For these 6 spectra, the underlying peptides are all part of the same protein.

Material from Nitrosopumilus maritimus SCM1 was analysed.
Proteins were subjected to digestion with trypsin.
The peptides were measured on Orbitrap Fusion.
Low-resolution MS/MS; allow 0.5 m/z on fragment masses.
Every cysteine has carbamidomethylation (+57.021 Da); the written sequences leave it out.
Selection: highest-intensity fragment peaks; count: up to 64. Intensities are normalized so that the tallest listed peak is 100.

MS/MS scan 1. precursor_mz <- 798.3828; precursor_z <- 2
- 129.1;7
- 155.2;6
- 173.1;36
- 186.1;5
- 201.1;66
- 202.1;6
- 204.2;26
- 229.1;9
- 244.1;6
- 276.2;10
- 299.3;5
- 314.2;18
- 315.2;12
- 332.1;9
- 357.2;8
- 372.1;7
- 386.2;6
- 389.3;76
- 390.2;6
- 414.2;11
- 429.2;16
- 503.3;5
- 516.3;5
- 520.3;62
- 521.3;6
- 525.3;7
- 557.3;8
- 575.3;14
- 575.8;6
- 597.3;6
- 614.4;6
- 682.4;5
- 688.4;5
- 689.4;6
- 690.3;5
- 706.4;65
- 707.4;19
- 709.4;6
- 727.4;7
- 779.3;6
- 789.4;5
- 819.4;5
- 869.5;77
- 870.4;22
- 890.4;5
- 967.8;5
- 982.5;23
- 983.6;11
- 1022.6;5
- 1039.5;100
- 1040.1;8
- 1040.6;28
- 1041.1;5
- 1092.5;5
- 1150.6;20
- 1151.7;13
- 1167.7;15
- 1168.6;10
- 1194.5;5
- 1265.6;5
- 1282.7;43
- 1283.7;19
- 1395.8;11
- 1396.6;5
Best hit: AELDQGLYWMGQGK
Confidence in the match: near certain, 99%
Competing matches: none
Explained peaks: 129.1: y1-H2O; 173.1: a2; 186.1: y2-H2O; 201.1: b2; 204.2: y2; 314.2: b3; 332.1: y3; 389.3: y4; 390.2: y4 13C; 429.2: b4; 503.3: y5-NH3; 520.3: y5; 521.3: y5 13C; 557.3: b5; 597.3: b6-NH3; 614.4: b6; 688.4: y6-H2O; 706.4: y6; 707.4: y6 13C; 709.4: b7-H2O; 727.4: b7; 789.4: parent-H2O 2+; 869.5: y7; 870.4: y7 13C; 890.4: b8; 982.5: y8; 983.6: y8 13C; 1022.6: y9-NH3; 1039.5: y9; 1150.6: y10-NH3; 1151.7: y10-NH3 13C; 1167.7: y10; 1168.6: y10 13C; 1265.6: y11-NH3; 1282.7: y11; 1283.7: y11 13C; 1395.8: y12; 1396.6: y12 13C

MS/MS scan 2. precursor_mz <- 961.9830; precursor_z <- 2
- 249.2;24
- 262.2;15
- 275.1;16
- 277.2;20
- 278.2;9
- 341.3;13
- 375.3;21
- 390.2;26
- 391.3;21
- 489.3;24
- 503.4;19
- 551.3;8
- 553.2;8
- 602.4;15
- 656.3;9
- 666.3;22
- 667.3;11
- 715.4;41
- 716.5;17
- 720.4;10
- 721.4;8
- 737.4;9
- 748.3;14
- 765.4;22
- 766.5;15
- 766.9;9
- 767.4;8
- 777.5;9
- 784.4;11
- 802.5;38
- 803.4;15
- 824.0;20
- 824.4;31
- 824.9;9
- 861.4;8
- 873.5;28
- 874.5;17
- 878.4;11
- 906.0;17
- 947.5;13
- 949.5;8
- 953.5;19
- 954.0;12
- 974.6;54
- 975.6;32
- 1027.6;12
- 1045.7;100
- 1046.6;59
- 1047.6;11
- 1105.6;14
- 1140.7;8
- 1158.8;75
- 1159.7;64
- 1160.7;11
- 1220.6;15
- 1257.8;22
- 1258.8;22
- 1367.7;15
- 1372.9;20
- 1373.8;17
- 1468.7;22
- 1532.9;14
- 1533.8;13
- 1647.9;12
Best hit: LYNCDVIATASPDKLDK
Confidence in the match: near certain, 99%
Competing matches: none
Explained peaks: 249.2: a2; 262.2: y2; 277.2: b2; 375.3: y3; 391.3: b3; 503.4: y4; 551.3: b4; 666.3: b5; 667.3: b5 13C; 715.4: y6; 716.5: y6 13C; 737.4: a6; 748.3: b6-NH3; 765.4: b6; 766.9: y14 2+; 784.4: y7-H2O; 802.5: y7; 803.4: y7 13C; 824.0: y15 2+; 861.4: b7-NH3; 873.5: y8; 874.5: y8 13C; 878.4: b7; 949.5: b8; 974.6: y9; 975.6: y9 13C; 1027.6: y10-H2O; 1045.7: y10; 1046.6: y10 13C; 1140.7: y11-H2O; 1158.8: y11; 1159.7: y11 13C; 1257.8: y12; 1258.8: y12 13C; 1372.9: y13; 1373.8: y13 13C; 1532.9: y14; 1533.8: y14 13C

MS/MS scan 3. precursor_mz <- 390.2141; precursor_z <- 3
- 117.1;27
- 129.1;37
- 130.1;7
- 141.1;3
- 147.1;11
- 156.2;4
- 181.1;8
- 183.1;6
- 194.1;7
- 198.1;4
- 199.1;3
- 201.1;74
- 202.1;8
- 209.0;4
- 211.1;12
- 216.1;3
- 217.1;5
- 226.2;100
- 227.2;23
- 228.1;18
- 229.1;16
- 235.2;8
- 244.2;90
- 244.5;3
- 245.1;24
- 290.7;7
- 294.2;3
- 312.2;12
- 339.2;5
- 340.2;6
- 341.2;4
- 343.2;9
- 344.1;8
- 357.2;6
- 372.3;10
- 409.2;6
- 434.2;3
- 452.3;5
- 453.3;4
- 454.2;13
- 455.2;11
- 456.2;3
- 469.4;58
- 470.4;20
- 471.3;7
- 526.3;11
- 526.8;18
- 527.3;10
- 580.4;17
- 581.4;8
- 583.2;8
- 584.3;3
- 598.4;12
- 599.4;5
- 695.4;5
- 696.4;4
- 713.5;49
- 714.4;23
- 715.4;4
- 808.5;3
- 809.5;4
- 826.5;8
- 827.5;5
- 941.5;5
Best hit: VQDIDEPKPK
Confidence in the match: near certain, 99%
Competing matches: none
Explained peaks: 129.1: y1-H2O; 147.1: y1; 211.1: b2-NH3; 226.2: y2-H2O; 235.2: y4 2+; 244.2: y2; 343.2: b3; 372.3: y3; 452.3: y4-NH3; 454.2: b8-H2O 2+; 469.4: y4; 470.4: y4 13C; 526.3: y9-H2O 2+; 580.4: y5-H2O; 581.4: y5-H2O 13C; 598.4: y5; 599.4: y5 13C; 695.4: y6-H2O; 713.5: y6; 714.4: y6 13C; 808.5: y7-H2O; 809.5: y7-NH3; 826.5: y7; 827.5: y7 13C; 941.5: y8

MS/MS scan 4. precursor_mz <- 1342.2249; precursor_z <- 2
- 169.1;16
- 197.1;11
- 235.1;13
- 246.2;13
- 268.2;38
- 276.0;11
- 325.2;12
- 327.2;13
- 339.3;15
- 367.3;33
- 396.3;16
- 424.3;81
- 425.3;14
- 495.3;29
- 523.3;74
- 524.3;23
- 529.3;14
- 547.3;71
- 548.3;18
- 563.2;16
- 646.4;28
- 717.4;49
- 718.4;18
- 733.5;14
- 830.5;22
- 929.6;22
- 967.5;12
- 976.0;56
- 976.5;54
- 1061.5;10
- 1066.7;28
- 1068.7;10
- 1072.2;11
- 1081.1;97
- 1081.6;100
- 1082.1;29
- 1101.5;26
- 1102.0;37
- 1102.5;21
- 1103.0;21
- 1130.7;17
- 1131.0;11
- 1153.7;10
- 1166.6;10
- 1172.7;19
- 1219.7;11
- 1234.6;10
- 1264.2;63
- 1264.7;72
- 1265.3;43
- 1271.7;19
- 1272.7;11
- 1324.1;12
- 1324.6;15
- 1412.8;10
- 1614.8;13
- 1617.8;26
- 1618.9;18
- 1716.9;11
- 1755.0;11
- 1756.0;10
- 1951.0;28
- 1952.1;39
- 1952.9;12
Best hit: GVPVAVPLPHVSGSDVAGDVIAVGEDVK
Confidence in the match: near certain, 98%
Competing matches: none
Explained peaks: 246.2: y2; 325.2: a4; 396.3: a5; 424.3: b5; 425.3: b5 13C; 495.3: a6; 523.3: b6; 524.3: b6 13C; 529.3: y5-H2O; 547.3: y5; 548.3: y5 13C; 646.4: y6; 717.4: y7; 718.4: y7 13C; 733.5: b8; 830.5: y8 or b9; 929.6: y9; 976.0: y20 2+; 1066.7: b11; 1072.2: y22-H2O 2+; 1081.1: y22 2+; 1101.5: y11; 1130.7: y23 2+; 1153.7: b12; 1172.7: y12; 1219.7: b26 2+; 1264.2: y26 2+; 1271.7: y13; 1272.7: y13 13C; 1412.8: b15; 1617.8: y17; 1618.9: y17 13C; 1716.9: y18; 1755.0: b19; 1756.0: b19 13C; 1951.0: y20; 1952.1: y20 13C

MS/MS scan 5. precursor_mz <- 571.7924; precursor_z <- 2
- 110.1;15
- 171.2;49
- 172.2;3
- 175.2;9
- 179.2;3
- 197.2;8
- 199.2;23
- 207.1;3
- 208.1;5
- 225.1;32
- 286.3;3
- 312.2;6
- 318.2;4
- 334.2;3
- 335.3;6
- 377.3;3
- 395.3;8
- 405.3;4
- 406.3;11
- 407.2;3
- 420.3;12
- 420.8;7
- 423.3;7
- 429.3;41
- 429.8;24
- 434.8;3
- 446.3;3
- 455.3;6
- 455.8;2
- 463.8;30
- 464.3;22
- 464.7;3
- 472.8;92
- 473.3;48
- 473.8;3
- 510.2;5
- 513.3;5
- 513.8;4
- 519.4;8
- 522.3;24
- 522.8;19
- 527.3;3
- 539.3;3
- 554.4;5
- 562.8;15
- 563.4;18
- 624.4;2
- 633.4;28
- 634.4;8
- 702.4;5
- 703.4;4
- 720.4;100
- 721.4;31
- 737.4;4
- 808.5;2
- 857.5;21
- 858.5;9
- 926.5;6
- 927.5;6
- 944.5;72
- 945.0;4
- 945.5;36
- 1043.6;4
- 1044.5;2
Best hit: VVSHSNLACR
Confidence in the match: near certain, 99%
Competing matches: none
Explained peaks: 110.1: imm. H; 171.2: a2; 175.2: y1; 199.2: b2; 286.3: b3; 318.2: y2-NH3; 335.3: y2; 395.3: a4; 405.3: b4-H2O; 406.3: y3; 407.2: y3 13C; 420.3: y7-H2O 2+; 423.3: b4; 429.3: y7 2+; 463.8: y8-H2O 2+; 472.8: y8 2+; 510.2: b5; 519.4: y4; 522.3: y9 2+; 562.8: parent-H2O 2+; 624.4: b6; 633.4: y5; 634.4: y5 13C; 702.4: y6-H2O; 720.4: y6; 721.4: y6 13C; 737.4: b7; 808.5: b8; 857.5: y7; 858.5: y7 13C; 926.5: y8-H2O; 944.5: y8; 1043.6: y9; 1044.5: y9 13C

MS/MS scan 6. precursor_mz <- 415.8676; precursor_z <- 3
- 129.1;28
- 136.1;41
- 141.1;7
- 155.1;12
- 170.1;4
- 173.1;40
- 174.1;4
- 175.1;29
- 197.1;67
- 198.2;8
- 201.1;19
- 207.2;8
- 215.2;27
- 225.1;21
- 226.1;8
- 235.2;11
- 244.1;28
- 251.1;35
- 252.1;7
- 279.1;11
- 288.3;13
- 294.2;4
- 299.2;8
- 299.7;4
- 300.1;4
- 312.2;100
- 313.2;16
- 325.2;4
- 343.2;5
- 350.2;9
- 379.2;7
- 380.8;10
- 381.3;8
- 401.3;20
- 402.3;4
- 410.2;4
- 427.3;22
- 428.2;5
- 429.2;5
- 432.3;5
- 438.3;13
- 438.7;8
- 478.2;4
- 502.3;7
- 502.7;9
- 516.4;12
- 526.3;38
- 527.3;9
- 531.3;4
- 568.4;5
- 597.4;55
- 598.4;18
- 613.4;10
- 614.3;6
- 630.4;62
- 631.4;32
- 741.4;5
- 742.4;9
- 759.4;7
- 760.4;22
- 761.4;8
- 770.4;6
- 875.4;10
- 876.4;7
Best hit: ELGADYAVDHR
Confidence in the match: near certain, 99%
Competing matches: none
Explained peaks: 136.1: imm. Y; 175.1: y1; 215.2: a2; 225.1: b2-H2O; 294.2: y2-H2O; 299.2: y5 2+; 312.2: y2; 325.2: b6 2+; 343.2: a4; 380.8: y6 2+; 401.3: b8-H2O 2+; 427.3: y3; 428.2: y3 13C; 429.2: y7-H2O 2+; 438.3: y7 2+; 502.7: y9 2+; 526.3: y4; 527.3: y4 13C; 597.4: y5; 598.4: y5 13C; 742.4: y6-H2O; 760.4: y6; 761.4: y6 13C; 875.4: y7

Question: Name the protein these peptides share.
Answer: Alcohol dehydrogenase zinc-binding domain protein (Nmar_1622, A9A640).

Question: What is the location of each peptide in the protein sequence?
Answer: VQDIDEPKPK (21-30), GVPVAVPLPHVSGSDVAGDVIAVGEDVK (53-80), VVSHSNLACR (88-97), LYNCDVIATASPDKLDK (195-211), ELGADYAVDHR (214-224), AELDQGLYWMGQGK (308-321).

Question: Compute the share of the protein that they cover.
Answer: They cover 90 of 358 residues (25%).